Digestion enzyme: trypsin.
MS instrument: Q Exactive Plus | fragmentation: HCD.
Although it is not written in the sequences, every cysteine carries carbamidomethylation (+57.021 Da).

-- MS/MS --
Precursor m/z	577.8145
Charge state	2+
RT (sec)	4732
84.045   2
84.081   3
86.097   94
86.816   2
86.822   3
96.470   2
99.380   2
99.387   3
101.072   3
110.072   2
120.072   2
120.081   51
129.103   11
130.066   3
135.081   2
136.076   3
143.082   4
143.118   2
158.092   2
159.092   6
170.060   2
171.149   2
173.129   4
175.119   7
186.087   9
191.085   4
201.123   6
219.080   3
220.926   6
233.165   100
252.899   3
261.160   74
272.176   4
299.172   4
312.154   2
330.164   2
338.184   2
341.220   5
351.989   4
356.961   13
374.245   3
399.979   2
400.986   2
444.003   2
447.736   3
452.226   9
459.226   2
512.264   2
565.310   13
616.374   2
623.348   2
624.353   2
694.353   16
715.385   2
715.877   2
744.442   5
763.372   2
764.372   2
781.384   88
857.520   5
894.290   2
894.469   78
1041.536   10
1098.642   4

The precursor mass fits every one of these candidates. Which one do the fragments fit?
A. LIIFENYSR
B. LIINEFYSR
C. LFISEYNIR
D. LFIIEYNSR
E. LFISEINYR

LFISEINYR (E). b and y ions matched to peaks: 3 for A, 2 for B, 9 for C, 8 for D and 11 for E.

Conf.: 99%
Peak identities: 84.045 = imm E-H2O | 86.097 = imm L/I | 120.081 = imm F | 136.076 = imm Y | 158.092 = y1-NH3 | 173.129 = int. IS-CO | 175.119 = y1 | 201.123 = int. IS | 233.165 = a2 | 261.160 = b2 | 312.154 = int. ISE-H2O | 330.164 = int. ISE | 338.184 = y2 | 374.245 = b3 | 447.736 = y7++ | 452.226 = y3 | 512.264 = y8-H2O++ | 565.310 = y4 | 694.353 = y5 | 763.372 = y6-H2O | 781.384 = y6 | 894.469 = y7 | 1041.536 = y8